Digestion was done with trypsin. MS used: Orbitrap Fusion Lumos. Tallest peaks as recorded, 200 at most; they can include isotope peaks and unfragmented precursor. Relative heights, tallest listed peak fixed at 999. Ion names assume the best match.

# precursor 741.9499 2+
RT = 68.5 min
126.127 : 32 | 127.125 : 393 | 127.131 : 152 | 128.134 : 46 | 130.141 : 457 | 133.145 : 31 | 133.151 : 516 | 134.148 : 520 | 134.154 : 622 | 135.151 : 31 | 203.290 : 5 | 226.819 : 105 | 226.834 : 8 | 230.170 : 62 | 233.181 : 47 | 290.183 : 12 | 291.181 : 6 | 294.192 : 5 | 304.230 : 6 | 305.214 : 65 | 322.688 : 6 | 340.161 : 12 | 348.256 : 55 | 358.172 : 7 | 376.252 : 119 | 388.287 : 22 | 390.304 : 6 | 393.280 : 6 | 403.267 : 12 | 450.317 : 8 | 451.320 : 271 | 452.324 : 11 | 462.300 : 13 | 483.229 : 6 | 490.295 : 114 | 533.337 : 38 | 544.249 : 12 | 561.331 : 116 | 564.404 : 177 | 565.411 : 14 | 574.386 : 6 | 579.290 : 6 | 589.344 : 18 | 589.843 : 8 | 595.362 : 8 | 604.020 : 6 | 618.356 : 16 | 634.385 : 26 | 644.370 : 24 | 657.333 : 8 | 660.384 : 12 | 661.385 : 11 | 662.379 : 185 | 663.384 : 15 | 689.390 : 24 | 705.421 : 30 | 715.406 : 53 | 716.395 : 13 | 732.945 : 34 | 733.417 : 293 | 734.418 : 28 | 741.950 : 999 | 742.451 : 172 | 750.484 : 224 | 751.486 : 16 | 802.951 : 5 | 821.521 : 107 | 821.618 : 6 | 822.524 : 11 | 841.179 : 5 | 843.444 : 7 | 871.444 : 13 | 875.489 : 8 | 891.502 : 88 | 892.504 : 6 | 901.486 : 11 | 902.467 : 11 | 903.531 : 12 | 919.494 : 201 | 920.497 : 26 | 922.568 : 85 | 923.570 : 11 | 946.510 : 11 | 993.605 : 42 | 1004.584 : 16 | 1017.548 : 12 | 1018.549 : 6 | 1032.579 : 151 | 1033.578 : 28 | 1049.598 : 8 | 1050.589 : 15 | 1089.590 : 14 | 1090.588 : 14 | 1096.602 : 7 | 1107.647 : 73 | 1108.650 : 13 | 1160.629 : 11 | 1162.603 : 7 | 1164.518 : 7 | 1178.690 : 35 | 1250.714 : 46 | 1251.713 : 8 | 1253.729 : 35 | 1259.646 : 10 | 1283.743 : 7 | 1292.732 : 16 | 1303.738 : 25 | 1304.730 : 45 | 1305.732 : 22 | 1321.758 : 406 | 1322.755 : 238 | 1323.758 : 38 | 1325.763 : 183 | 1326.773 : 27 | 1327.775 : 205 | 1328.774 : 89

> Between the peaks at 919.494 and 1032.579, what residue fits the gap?
Observed 113.085, residue mass 113.084, matched to leucine or isoleucine (L/I).

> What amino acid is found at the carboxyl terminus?
It is lysine (K).

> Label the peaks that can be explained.
126.127  reporter
127.125  reporter
127.131  reporter
128.134  reporter
130.141  reporter
133.145  reporter
133.151  reporter
134.148  reporter
134.154  reporter
135.151  reporter
305.214  whole tag
348.256  a1
358.172  int. NATA
376.252  b1
451.320  y1
452.324  y1 isotope
462.300  a2
490.295  b2
533.337  a3
561.331  b3
564.404  y2
565.411  y2 isotope
634.385  a4
644.370  b4-H2O
662.379  b4
663.384  b4 isotope
705.421  a5
715.406  b5-H2O
716.395  b5-NH3
732.945  parent-H2O++
733.417  b5
734.418  b5 isotope
741.950  parent++
742.451  parent++ isotope
750.484  y3
751.486  y3 isotope
821.521  y4
822.524  y4 isotope
891.502  a6
892.504  a6 isotope
901.486  b6-H2O
902.467  b6-NH3
919.494  b6
920.497  b6 isotope
922.568  y5
923.570  y5 isotope
993.605  y6
1004.584  a7
1032.579  b7
1033.578  b7 isotope
1107.647  y7
1108.650  y7 isotope

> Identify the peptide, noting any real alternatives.
[+304.2071]-ANATAWLK[+304.2071] (99%)

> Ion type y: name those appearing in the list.
y1, y2, y3, y4, y5, y6 and y7.

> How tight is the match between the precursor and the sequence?
The theoretical value, m/z 741.9498, yields a relative error of +0.1 ppm.

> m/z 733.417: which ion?
The ion b5 accounts for m/z 733.417: the first 5 residues (ANATA), charge 1+.

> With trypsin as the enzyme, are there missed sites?
None.